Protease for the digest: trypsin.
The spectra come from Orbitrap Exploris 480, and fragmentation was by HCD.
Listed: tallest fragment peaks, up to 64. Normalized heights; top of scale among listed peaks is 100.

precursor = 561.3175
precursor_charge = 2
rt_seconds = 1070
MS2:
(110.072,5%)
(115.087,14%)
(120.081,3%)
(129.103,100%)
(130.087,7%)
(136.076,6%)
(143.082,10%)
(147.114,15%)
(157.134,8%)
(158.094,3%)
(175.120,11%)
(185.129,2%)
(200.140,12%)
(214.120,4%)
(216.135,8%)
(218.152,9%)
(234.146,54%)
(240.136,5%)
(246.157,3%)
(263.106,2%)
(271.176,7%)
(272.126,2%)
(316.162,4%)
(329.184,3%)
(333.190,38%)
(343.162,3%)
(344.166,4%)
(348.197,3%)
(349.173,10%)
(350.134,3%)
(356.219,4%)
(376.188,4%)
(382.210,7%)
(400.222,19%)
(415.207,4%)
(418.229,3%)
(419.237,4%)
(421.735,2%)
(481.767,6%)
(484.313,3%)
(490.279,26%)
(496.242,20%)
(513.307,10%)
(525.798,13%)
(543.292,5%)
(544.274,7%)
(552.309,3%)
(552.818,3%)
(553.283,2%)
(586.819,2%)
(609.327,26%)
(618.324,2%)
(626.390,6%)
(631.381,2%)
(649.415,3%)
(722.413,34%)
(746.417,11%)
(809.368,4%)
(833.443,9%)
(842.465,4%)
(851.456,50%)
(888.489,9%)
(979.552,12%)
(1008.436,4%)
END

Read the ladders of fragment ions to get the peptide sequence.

With a charge of 2+, the precursor at m/z 561.3175 amounts to 1120.620 Da as a neutral molecule.

Reading the y ions from the C-terminus, with water plus a proton (19.018) as the start:
y1 147.114: +128.096 = K
y2 234.146: +87.032 = S
y3 349.173: +115.027 = D
y4 496.242: +147.069 = F
y5 609.327: +113.085 = L/I
y6 722.413: +113.086 = L/I
y7 851.456: +129.043 = E
y8 979.552: +128.096 = K
Subtracting the last y ion from MH+: 142.08 = tentatively A + A

The b series goes from the N-terminus, and its starting value is a proton (1.007):
b2 143.082: +142.075 = tentatively A + A
b3 271.176: +128.094 = K
b4 400.222: +129.046 = E
b5 513.307: +113.085 = L/I
b6 626.390: +113.083 = L/I
b8 888.489: +262.099 = a gap that could be D + F, or M + M
Gap between the last b ion and the whole peptide (MH+, less water): 215.13 = a gap that could be K + S

Putting the steps together: <142.075>KELLFDSK. This is not a full sequence. L is written for L/I.

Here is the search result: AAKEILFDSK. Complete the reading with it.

- AA: calculated 142.074, observed 142.075
Whole peptide: calculated 1120.613 Da, measured 1120.620.

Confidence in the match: confident, 99%
Fragment ions: a2 = 115.087, immonium F = 120.081, y1-H2O = 129.103, y1-NH3 = 130.087, b2 = 143.082, y1 = 147.114, int. AK = 200.140, y2-H2O = 216.135, y2 = 234.146, int. FD = 263.106, b3 = 271.176, int. AKE = 329.184, y3 = 349.173, int. FDS = 350.134, int. EIL = 356.219, int. LFD = 376.188, b4-H2O = 382.210, b4 = 400.222, y8-NH3 2+ = 481.767, int. KEIL = 484.313, y8 2+ = 490.279, y4 = 496.242, b5 = 513.307, y9 2+ = 525.798, prec-H2O 2+ = 552.309, y5 = 609.327, b6 = 626.390, y6 = 722.413, y7-H2O = 833.443, y7 = 851.456, b8 = 888.489, y8 = 979.552